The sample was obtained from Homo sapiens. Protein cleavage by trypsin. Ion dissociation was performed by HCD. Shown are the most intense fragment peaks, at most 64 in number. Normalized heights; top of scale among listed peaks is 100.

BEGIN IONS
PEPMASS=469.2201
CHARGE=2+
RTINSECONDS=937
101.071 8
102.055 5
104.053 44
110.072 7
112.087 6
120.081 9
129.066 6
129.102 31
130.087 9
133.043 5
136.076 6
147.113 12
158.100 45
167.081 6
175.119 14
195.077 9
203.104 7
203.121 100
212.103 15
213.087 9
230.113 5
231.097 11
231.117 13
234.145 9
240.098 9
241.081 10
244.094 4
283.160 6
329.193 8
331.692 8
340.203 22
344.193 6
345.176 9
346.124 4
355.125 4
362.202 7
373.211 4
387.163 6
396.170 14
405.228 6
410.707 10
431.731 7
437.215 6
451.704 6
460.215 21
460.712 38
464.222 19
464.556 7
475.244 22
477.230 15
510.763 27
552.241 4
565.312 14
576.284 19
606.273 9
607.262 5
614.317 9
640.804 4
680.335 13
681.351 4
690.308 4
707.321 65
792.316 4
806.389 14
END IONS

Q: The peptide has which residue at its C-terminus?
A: Lysine (K)

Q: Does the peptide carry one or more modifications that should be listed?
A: Nope.

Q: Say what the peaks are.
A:
101.071  immonium Q
102.055  immonium E
104.053  immonium M
129.102  y1-H2O+
130.087  y1-NH3+
147.113  y1+
203.104  internal-TE-CO
203.121  a2+
213.087  internal-TE-H2O
230.113  y4-H2O++
231.097  internal-TE
231.117  b2+
234.145  y2+
244.094  internal-DQ
344.193  y3-H2O+
345.176  y3-NH3+
346.124  internal-TED
362.202  y3+
460.215  parent-H2O++
477.230  y4+
606.273  y5+
707.321  y6+
806.389  y7+

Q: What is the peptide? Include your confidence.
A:
* MVTEDQSK (confidence 0.99)

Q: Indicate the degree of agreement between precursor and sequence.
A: The deviation from the calculated m/z of 469.2184 is +3.6 ppm.

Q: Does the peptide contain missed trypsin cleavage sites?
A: No missed sites.

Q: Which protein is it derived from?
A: Large ribosomal subunit protein mL39 (MRPL39, Q9NYK5), residues 323 to 330.